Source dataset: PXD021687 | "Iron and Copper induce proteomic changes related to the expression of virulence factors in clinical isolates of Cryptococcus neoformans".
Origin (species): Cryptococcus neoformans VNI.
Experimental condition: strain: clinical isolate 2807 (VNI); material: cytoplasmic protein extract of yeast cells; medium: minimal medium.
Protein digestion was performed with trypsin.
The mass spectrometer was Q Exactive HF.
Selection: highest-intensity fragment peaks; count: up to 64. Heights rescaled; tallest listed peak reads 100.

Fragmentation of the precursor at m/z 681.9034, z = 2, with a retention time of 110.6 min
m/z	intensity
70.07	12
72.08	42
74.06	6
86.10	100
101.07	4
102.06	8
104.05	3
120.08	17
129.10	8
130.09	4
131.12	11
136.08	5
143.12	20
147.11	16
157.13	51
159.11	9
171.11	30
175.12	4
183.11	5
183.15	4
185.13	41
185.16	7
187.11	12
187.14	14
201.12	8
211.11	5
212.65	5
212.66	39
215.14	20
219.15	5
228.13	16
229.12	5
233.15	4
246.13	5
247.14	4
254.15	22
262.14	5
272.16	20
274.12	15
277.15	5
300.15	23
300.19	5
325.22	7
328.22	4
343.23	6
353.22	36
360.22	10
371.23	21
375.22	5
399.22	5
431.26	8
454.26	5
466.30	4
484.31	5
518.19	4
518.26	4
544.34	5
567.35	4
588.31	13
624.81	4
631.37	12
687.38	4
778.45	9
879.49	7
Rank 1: AISVLTFSLANVK [99%]
Elemental formula: C63H107N15O18 | Monoisotopic mass: 1361.7919 Da | Share of listed intensity explained: 64% | Backbone bonds with an ion: 10 of 12 | Protein: Thiaminase-2/PQQC domain-containing protein (CNAG_05575, J9VX22) | Residues: 82-94
Fragment assignments:
mz,ion
147.11,y1
360.22,y3
431.26,y4
544.34,y5
631.37,y6
778.45,y7
879.49,y8
185.13,b2
272.16,b3
371.23,b4
484.31,b5
129.10,y1-H2O
130.09,y1-NH3
254.15,b3-H2O
353.22,b4-H2O
466.30,b5-H2O
567.35,b6-H2O
157.13,a2
343.23,a4
159.11,internal SV-CO
183.11,internal IS-H2O
187.11,internal SV
187.14,internal LT-CO
201.12,internal IS
215.14,internal LT
300.19,internal ISV
72.08,imm(V)
74.06,imm(T)
86.10,imm(L/I)
120.08,imm(F)